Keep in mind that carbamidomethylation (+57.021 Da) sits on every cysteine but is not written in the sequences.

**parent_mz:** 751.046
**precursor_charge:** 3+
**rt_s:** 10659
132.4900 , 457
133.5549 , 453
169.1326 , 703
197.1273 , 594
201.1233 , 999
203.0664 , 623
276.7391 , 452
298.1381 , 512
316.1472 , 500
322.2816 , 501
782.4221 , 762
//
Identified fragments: 782.42 -> y6+; 203.07 -> b2+; 316.15 -> b3+; 298.14 -> b3-H2O+
Possible peptides: {"DSLLDIEPVVQEMVEELHR": "60%"}
Precursor neutral mass: 2250.116 Da

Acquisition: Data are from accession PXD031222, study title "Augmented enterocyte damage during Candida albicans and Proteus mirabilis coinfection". Species listed for the study: Candida albicans and Proteus mirabilis HI4320. Sample conditions: strain: HI4320; medium: KBM cell culture medium; treatment: none (unconditioned medium); time: 5 h. Proteins were cut into peptides with trypsin. Analysis was carried out on Q Exactive HF.